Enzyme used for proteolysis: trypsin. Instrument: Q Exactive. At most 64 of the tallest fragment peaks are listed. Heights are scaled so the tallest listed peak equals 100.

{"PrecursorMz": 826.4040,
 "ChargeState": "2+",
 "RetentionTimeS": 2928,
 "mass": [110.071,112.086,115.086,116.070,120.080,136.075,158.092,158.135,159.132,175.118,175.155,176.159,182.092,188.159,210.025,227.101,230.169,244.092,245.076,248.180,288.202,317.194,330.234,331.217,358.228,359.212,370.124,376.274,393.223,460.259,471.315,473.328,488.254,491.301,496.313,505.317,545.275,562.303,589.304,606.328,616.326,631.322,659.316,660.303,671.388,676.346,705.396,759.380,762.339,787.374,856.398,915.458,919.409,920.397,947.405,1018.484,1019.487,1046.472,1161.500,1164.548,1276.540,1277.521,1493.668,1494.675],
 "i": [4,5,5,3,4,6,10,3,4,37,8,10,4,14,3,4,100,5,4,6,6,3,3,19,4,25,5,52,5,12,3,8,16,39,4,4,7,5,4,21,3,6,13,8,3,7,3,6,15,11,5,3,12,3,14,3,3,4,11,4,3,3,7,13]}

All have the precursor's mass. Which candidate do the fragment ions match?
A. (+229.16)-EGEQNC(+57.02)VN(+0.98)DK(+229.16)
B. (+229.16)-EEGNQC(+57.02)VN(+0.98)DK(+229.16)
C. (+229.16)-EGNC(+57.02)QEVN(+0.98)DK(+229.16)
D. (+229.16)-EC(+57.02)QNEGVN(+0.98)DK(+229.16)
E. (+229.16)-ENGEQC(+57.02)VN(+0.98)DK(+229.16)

B = (+229.16)-EEGNQC(+57.02)VN(+0.98)DK(+229.16).

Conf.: 0.99
Explained peaks: 230.17 cleaved tag; 331.22 a1; 359.21 b1; 376.27 y1; 460.26 a2; 488.25 b2; 491.30 y2; 545.28 b3; 589.30 y3-NH3; 606.33 y3; 631.32 a4; 659.32 b4; 705.40 y4; 759.38 a5; 787.37 b5; 919.41 a6; 947.41 b6; 1018.48 a7; 1019.49 a7 M+1; 1046.47 b7; 1161.50 b8; 1164.55 y8